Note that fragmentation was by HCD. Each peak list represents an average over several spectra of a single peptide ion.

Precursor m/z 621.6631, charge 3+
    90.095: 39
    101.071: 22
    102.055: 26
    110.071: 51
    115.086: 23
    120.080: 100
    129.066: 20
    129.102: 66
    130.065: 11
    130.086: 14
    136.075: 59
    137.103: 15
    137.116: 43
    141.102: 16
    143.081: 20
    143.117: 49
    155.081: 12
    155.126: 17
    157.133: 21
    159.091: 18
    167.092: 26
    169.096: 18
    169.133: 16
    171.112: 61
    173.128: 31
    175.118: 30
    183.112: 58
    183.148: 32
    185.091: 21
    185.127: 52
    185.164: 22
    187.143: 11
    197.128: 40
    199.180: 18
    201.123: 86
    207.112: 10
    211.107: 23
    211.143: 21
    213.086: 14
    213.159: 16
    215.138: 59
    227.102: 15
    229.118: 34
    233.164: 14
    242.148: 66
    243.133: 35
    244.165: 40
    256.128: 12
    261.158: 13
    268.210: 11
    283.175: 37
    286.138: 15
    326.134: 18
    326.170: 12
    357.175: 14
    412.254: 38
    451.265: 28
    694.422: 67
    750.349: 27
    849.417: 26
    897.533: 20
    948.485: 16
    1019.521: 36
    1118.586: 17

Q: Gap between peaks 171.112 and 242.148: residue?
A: Measured gap 71.036 versus residue mass 71.037: a match to alanine (A).

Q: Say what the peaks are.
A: imm F (120.08) | b3 (242.15) | b2 (171.11) | y1 (185.13) | imm H (110.07) | a2 (143.12) | y10 (1019.52) | y7 (750.35) | y8 (849.42) | imm Q (101.07) | y11 (1118.59) | y9 (948.49) | int(GDL) (286.14) | y3 (357.18)

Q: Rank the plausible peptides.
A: VAAAGDLFVAVVGHQADGR(+10.01), probability 0.99

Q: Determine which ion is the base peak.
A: m/z 120.080 is imm F: the immonium ion of phenylalanine.

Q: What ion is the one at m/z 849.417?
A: At m/z 849.417 the ion is y8, which denotes the last 8 residues (VGHQADGR), charge 1+.